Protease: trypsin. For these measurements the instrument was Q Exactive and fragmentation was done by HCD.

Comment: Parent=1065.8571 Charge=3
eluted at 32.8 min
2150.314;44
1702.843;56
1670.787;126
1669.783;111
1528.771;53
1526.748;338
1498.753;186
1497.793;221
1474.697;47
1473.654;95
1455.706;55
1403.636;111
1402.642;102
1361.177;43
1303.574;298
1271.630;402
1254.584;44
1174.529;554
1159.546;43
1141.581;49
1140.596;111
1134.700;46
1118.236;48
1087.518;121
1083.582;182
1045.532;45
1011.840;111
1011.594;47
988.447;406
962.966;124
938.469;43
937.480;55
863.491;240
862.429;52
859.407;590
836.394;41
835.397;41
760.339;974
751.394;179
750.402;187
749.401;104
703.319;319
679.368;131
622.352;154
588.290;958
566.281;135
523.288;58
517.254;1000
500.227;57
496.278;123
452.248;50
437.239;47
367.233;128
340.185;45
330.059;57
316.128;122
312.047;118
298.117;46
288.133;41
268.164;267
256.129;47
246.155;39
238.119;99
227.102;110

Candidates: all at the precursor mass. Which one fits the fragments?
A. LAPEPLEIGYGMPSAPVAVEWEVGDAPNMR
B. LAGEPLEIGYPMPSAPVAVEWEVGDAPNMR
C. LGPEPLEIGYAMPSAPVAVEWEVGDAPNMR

Candidate A.

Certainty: 99%
Assigned peaks:
mz,ion
227.102,internal-PE
238.119,internal-PSA-H2O
256.129,internal-PSA
268.164,internal-APV
288.133,internal-EW-CO
298.117,internal-EW-H2O
316.128,internal-EW
340.185,internal-EPL
367.233,internal-PVAV
437.239,internal-PEPL
452.248,internal-PSAPV
496.278,internal-PVAVE
500.227,y4-NH3
517.254,y4
523.288,internal-PSAPVA
566.281,internal-PEPLE
588.290,y5
679.368,internal-PEPLEI
703.319,y6
750.402,b7
760.339,y7
835.397,y15++
859.407,y8
863.491,b8
962.966,y18++
988.447,y9
1083.582,b10
1140.596,b11
1174.529,y10
1271.630,b12
1303.574,y11
1402.642,y12
1403.636,y12 isotope
1455.706,b14
1473.654,y13
1498.753,a15
1526.748,b15
1669.783,y15
1670.787,y15 isotope